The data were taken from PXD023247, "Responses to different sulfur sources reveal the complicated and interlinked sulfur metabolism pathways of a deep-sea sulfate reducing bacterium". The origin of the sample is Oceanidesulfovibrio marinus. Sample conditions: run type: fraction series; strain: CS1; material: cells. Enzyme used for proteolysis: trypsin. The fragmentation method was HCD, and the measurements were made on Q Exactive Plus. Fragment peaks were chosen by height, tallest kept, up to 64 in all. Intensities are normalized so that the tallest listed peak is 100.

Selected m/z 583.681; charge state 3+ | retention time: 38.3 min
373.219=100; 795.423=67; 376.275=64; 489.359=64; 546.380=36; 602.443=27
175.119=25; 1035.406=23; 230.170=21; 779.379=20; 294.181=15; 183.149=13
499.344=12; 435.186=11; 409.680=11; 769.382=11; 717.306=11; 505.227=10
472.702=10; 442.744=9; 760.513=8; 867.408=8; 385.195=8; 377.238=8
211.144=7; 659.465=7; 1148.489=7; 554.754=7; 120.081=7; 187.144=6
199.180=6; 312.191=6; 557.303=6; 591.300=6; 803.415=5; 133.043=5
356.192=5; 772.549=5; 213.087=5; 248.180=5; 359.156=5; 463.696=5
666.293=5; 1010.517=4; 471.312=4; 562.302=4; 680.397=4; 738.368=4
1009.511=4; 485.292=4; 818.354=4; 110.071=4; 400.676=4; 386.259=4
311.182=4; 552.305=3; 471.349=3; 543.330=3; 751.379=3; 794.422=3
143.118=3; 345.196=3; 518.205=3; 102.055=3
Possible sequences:
#1 THNQQGLPITLGLK(+229.16) (99%)
Theoretical neutral mass: 1748.0148 Da; Intensity explained: 33%; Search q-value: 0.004; From protein: Adenylosuccinate lyase (DQK91_02565, A0A6P1ZM09); Protein positions: 153-166; Species: Oceanidesulfovibrio marinus; Order not shown by the fragments: T1-G6, P8-I9
Marked peaks: 110.071 is immonium H, 230.170 is intact tag, 294.181 is PIT-H2O internal, 312.191 is PIT internal, 376.275 is y1, 471.349 is y2-H2O, 489.359 is y2, 546.380 is y3, 659.465 is y4, 666.293 is b6, 751.379 is a7, 760.513 is y5, 779.379 is b7